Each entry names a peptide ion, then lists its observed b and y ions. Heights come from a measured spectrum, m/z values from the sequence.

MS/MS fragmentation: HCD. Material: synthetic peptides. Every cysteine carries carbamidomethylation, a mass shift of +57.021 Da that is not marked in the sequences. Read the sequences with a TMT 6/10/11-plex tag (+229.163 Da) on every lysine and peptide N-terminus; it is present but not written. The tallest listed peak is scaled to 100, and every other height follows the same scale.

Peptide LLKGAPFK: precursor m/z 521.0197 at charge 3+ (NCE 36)
pic 310.702 intensité 6 <y3++>, pic 343.254 intensité 33 <b1>, pic 376.276 intensité 27 <y1>, pic 407.302 intensité 21 <b3++>, pic 435.812 intensité 28 <b4++>, pic 456.338 intensité 17 <b2>, pic 471.331 intensité 96 <b5++>, pic 519.857 intensité 4 <b6++>
pic 523.344 intensité 12 <y2>, pic 553.360 intensité 29 <y6++>, pic 593.392 intensité 12 <b7++>, pic 609.902 intensité 52 <y7++>, pic 620.397 intensité 100 <y3>, pic 691.434 intensité 12 <y4>, pic 748.456 intensité 32 <y5>, pic 813.596 intensité 4 <b3>
pic 870.618 intensité 5 <b4>, pic 941.655 intensité 13 <b5>, pic 1105.713 intensité 1 <y6>, pic 1185.776 intensité 1 <b7>

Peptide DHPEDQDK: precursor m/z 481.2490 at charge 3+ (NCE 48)
pic 241.632 intensité 3 <b2++>, pic 345.197 intensité 100 <b1>, pic 376.276 intensité 24 <y1>, pic 482.256 intensité 37 <b2>, pic 491.303 intensité 9 <y2>, pic 619.361 intensité 3 <y3>, pic 734.388 intensité 2 <y4>, pic 863.431 intensité 1 <y5>

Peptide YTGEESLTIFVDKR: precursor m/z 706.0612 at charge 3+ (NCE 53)
pic 175.119 intensité 100 <y1>, pic 266.692 intensité 51 <y2++>, pic 393.234 intensité 81 <b1>, pic 447.274 intensité 3 <y5++>, pic 494.281 intensité 41 <b2>, pic 532.377 intensité 60 <y2>, pic 551.303 intensité 49 <b3>, pic 647.404 intensité 4 <y3>
pic 680.345 intensité 81 <b4>, pic 809.388 intensité 45 <b5>, pic 893.541 intensité 4 <y5>, pic 896.420 intensité 30 <b6>, pic 1009.504 intensité 4 <b7>

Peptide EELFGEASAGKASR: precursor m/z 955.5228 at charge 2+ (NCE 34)
pic 175.119 intensité 24 <y1>, pic 262.151 intensité 7 <y2>, pic 333.188 intensité 9 <y3>, pic 359.213 intensité 58 <b1>, pic 488.255 intensité 100 <b2>, pic 488.790 intensité 4 <y8++>, pic 553.312 intensité 2 <y9++>, pic 581.823 intensité 4 <y10++>
pic 601.339 intensité 64 <b3>, pic 655.357 intensité 5 <y11++>, pic 690.446 intensité 3 <y4>, pic 711.899 intensité 9 <y12++>, pic 747.467 intensité 9 <y5>, pic 748.408 intensité 30 <b4>, pic 776.420 intensité 16 <y13++>, pic 789.432 intensité 7 <b11++>
pic 805.429 intensité 11 <b5>, pic 818.505 intensité 8 <y6>, pic 824.951 intensité 5 <b12++>, pic 868.467 intensité 9 <b13++>, pic 905.537 intensité 14 <y7>, pic 934.472 intensité 35 <b6>, pic 976.574 intensité 31 <y8>, pic 1005.509 intensité 10 <b7>
pic 1092.541 intensité 5 <b8>, pic 1105.616 intensité 5 <y9>, pic 1162.638 intensité 31 <y10>, pic 1309.706 intensité 20 <y11>, pic 1422.790 intensité 13 <y12>, pic 1551.833 intensité 7 <y13>, pic 1735.927 intensité 3 <b13>

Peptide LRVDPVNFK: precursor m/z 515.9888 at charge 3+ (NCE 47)
pic 250.181 intensité 56 <b2++>, pic 299.716 intensité 5 <b3++>, pic 343.254 intensité 13 <b1>, pic 357.229 intensité 100 <b4++>, pic 376.276 intensité 25 <y1>, pic 405.755 intensité 5 <b5++>, pic 499.355 intensité 4 <b2>, pic 512.311 intensité 2 <b7++>
pic 523.344 intensité 16 <y2>, pic 598.424 intensité 3 <b3>, pic 637.387 intensité 17 <y3>, pic 713.451 intensité 13 <b4>, pic 736.456 intensité 4 <y4>, pic 833.508 intensité 10 <y5>, pic 1023.615 intensité 1 <b7>

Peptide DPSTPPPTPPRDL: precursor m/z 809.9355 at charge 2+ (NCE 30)
pic 345.197 intensité 100 <b1>, pic 442.250 intensité 1 <b2>, pic 446.748 intensité 3 <y8++>, pic 495.274 intensité 6 <y9++>, pic 500.283 intensité 1 <y4>, pic 529.282 intensité 6 <b3>, pic 597.336 intensité 11 <y5>, pic 630.330 intensité 31 <b4>
pic 637.841 intensité 1 <y12++>, pic 686.875 intensité 6 <b11++>, pic 727.382 intensité 1 <b5>, pic 744.388 intensité 21 <b12++>, pic 795.436 intensité 4 <y7>, pic 892.489 intensité 7 <y8>, pic 989.541 intensité 30 <y9>, pic 1022.536 intensité 9 <b8>
pic 1090.589 intensité 2 <y10>, pic 1177.621 intensité 1 <y11>, pic 1274.674 intensité 45 <y12>

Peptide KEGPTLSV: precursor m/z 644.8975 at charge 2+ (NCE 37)
pic 118.086 intensité 3 <y1>, pic 205.118 intensité 12 <y2>, pic 318.202 intensité 1 <y3>, pic 435.776 intensité 11 <b4++>, pic 486.300 intensité 100 <b5++>, pic 516.303 intensité 2 <y5>, pic 542.842 intensité 63 <b6++>, pic 586.358 intensité 45 <b7++>
pic 587.428 intensité 5 <b1>, pic 716.471 intensité 6 <b2>, pic 773.492 intensité 6 <b3>, pic 971.593 intensité 5 <b5>, pic 1084.677 intensité 2 <b6>